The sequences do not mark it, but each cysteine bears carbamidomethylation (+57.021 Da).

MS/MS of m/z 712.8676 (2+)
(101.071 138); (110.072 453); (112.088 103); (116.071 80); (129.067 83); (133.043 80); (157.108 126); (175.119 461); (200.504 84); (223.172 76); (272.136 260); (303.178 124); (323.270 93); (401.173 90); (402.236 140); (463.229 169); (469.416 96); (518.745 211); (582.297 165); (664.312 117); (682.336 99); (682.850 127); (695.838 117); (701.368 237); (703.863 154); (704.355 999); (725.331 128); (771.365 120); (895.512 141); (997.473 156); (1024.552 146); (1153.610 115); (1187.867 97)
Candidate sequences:
* RDEELQHQLTR [99%]
Molecular formula: C58H97N21O21 | Intensity explained: 57% | Backbone bonds with an ion: 6 of 10 | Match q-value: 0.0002 | Observed mass: 1423.721 Da | Order taken from the database: R1-D2, L5-Q6, H7-Q8, L9-T10
Matched peaks:
175.119 y1
895.512 y7
1024.552 y8
272.136 b2
771.365 b6
518.745 b8++
157.108 y1-H2O
703.863 precursor-H2O++
704.355 precursor-NH3++
101.071 imm. Q
110.072 imm. H
112.088 imm. R-NH3

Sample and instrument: Cleaved with trypsin. For these spectra the fragmentation method was HCD.